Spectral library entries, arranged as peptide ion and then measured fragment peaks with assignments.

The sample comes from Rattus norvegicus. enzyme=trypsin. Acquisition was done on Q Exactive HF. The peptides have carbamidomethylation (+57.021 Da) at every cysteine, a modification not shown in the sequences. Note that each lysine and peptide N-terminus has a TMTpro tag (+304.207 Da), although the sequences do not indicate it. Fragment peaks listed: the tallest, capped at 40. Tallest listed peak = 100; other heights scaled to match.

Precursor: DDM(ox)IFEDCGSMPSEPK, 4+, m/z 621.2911
110.071 5
120.081 45 F immonium
157.097 4 int PS-CO
167.082 8 int PS-H2O
185.092 5 int PS
230.170 5
276.065 3 int DC
277.119 5 int FE
287.081 4
296.124 8 int PSE-H2O
305.215 5 whole tag
314.134 6 int PSE
323.225 5
388.289 4
392.145 4 int FED
402.108 4
420.242 4 b1
451.320 31 y1
535.269 29 b2
548.373 100 y2
618.306 6 b3-CH4SO
659.405 6 y3-H2O
666.309 28
677.417 4 y3
682.304 37 b3
703.395 4
731.390 5 b4-CH4SO
751.398 4
764.448 6 y4
767.392 8 a4
779.393 22
795.388 35 b4
843.489 4 y5-H2O
861.501 23 y5
926.461 4
942.457 12 b5
1071.499 6 b6
1186.527 6 b7
1241.711 5
1241.788 11
Conf.: confident, 99%

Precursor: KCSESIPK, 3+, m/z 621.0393
110.071 12
230.170 18
233.180 8
305.214 18 whole tag
323.225 12
388.234 6
388.288 15
393.254 8
451.320 23 y1
548.373 78 y2
579.384 6
702.447 7
1039.516 7
1045.536 10
1113.623 19 b4
1124.603 14 y7
1129.620 11
1138.603 7
1152.602 13
1158.619 28
1172.659 10 a5
1182.643 7 b5-H2O
1200.654 59 b5
1285.744 23 a6
1295.728 11 b6-H2O
1313.739 32 b6
1475.808 6
1537.831 8
1540.833 24
1546.854 13
1548.864 6
1549.868 19
1552.869 11
1631.945 6
1635.914 8
1639.923 17
1699.968 62
1704.984 100
1797.050 10
1861.111 53 p
Conf.: confident, 99%

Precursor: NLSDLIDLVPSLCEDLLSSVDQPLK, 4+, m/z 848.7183
185.092 4 int PS
201.123 6 int LS
229.118 9 int DL
342.202 7 int DLI
348.256 12
405.107 10 int CED
419.257 9 b1
424.245 13
451.320 31 y1
458.207 5 int PSLC
480.788 8
518.192 8 int LCED
532.341 11 b2
564.404 12 y2
587.250 6 int PSLCE
619.373 10 b3
660.454 9
661.457 71 y3
684.266 7
702.276 26 int PSLCED
732.494 5
733.398 12
734.400 100 b4
771.503 6 y4-H2O
772.489 14 y4-NH3
787.367 8
789.515 8 y4
797.350 6
815.360 16
846.482 8
904.542 15 y5
928.444 7
960.569 8 b6
1003.610 5 y6
1075.595 77 b7
1090.643 9 y7
1177.675 16 y8
1188.679 17 b8
1287.749 10 b9
1290.759 6 y9
Conf.: confident, 99%

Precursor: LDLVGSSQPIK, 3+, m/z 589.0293
110.071 14
115.087 4
120.081 7
145.061 5 int GS
183.149 15
198.087 3 int SQ-H2O
216.098 7 int SQ
230.170 8
305.215 10 whole tag
323.225 16
388.288 5
418.299 9 b1
450.317 4
451.320 64 y1
491.297 4
533.326 45 b2
548.373 3
564.404 25 y2
618.415 5 a3
620.337 17
645.407 6
646.410 100 b3
660.456 5
661.457 99 y3
676.433 9
717.484 5 a4
719.405 14
745.479 44 b4
771.505 5 y4-H2O
772.490 8 y4-NH3
802.500 26 b5
832.489 6
871.521 9 b6-H2O
889.532 10 b6
958.554 9 b7-H2O
976.564 4 b7
1034.472 5
1104.624 4 b8
1194.771 4
1752.874 6
Conf.: confident, 99%

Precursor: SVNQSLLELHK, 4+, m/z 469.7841
110.071 21 H immonium
114.091 11
159.113 100
187.108 13
226.082 3
230.170 3
243.109 5
251.150 3
305.214 5 whole tag
312.130 5
323.225 37
364.252 6 a1
388.288 6
451.320 40 y1
505.331 3
588.379 68 y2
617.322 3
634.348 9
701.463 21 y3
747.459 5
812.495 7 y4-H2O
830.506 15 y4
860.520 5
875.516 3
943.590 11 y5
972.529 3
989.558 12
1056.675 5 y6
1102.644 6
1291.792 6
1447.914 10
1498.849 3
1516.870 5
1529.878 5
1533.892 19
1575.972 4
1654.972 5
1672.991 6
1690.015 19
1700.982 4
Conf.: confident, 99%